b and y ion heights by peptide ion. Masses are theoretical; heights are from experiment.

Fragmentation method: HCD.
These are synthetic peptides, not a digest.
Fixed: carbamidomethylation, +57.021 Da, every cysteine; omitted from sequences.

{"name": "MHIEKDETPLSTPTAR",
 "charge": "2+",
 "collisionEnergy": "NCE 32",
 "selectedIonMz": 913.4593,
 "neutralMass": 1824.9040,
 "peak_list": [[175.119, 8, "y1"], [246.156, 2, "y2"], [269.107, 100, "b2"], [382.191, 52, "b3"], [444.257, 16, "y4"], [511.233, 19, "b4"], [545.304, 7, "y5"], [632.336, 7, "y6"], [639.328, 6, "b5"], [658.346, 3, "y12 2+"], [722.868, 2, "y13 2+"], [745.420, 2, "y7"], [754.355, 6, "b6"], [779.410, 11, "y14 2+"], [842.473, 43, "y8"], [847.939, 15, "y15 2+"], [883.398, 7, "b7"], [943.521, 17, "y9"], [984.445, 10, "b8"], [1072.563, 19, "y10"], [1187.590, 41, "y11"], [1315.685, 22, "y12"], [1444.728, 30, "y13"], [1557.812, 22, "y14"]]}

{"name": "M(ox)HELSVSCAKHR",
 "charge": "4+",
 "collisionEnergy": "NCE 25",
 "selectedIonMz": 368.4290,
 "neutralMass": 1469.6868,
 "peak_list": [[175.119, 11, "y1"], [253.462, 1, "y6 3+"], [256.159, 1, "y4 2+"], [285.102, 13, "b2"], [307.634, 3, "b5 2+"], [312.178, 13, "y2"], [336.174, 11, "y5 2+"], [379.690, 100, "y6 2+"], [414.144, 22, "b3"], [429.224, 40, "y7 2+"], [440.273, 7, "y3"], [441.891, 2, "y11 3+"], [472.740, 34, "y8 2+"], [511.310, 16, "y4"], [527.228, 9, "b4"], [529.282, 1, "y9 2+"], [614.260, 7, "b5"], [671.341, 6, "y5"], [758.373, 13, "y6"]]}

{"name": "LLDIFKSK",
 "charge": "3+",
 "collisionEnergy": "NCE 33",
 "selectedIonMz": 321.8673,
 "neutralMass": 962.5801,
 "peak_list": [[147.113, 30, "y1"], [227.175, 8, "b2"], [234.145, 100, "y2"], [311.700, 4, "y5 2+"], [342.202, 12, "b3"], [362.240, 56, "y3"], [509.308, 91, "y4"], [622.392, 30, "y5"], [737.419, 49, "y6"]]}

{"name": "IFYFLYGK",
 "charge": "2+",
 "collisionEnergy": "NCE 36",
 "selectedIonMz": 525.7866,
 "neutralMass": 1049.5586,
 "peak_list": [[147.113, 17, "y1"], [204.134, 50, "y2"], [261.160, 35, "b2"], [367.198, 100, "y3"], [424.223, 39, "b3"], [480.282, 41, "y4"], [571.292, 5, "b4"], [627.350, 34, "y5"], [790.413, 41, "y6"], [937.482, 17, "y7"]]}